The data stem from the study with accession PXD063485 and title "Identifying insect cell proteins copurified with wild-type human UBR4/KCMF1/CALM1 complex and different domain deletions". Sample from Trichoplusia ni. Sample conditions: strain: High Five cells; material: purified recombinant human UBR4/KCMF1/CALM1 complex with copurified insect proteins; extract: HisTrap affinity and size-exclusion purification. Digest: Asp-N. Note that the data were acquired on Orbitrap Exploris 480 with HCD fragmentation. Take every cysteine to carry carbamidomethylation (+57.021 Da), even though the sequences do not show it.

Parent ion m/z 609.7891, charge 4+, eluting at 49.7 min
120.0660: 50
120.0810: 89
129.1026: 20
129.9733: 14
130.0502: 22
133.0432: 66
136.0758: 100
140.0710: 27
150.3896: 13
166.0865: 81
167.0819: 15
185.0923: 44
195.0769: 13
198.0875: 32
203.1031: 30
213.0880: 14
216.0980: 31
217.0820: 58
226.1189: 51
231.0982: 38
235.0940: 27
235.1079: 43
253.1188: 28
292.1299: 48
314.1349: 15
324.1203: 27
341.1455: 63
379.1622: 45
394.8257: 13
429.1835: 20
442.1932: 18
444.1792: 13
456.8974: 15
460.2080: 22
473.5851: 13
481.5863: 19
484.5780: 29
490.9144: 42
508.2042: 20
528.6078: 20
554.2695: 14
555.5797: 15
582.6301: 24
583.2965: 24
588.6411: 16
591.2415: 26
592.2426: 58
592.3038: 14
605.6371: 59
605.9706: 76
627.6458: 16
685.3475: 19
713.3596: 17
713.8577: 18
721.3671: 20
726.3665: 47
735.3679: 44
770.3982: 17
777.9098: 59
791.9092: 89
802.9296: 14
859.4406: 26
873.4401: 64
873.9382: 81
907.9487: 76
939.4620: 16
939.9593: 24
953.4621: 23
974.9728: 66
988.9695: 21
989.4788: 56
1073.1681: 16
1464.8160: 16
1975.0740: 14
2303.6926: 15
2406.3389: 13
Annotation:
120.0660 y1 +T
235.0940 y2 +D
217.0820 b2 +DT
456.8974 b12^3
735.3679 b13^2 +T
791.9092 b14^2 +L
873.4401 b15^2 +Y
582.6301 b15^3
953.4621 b16^2 +C
988.9695 b17^2 +A
442.1932 y4-H2O
726.3665 b13-H2O^2
341.1455 internal-PQD
133.0432 C(cam) immonium
136.0758 Y immonium
873.9382 b15^2 isotope
Assignment: DTSRYPGVHRQATLYCAPQDT (prob. 99%)
Mods: only the fixed ones | Molecular formula: C103H158N32O35S | Precursor error: -0.6 ppm | Matched intensity: 31% | Bond coverage: 9 of 20 | Organism: Trichoplusia ni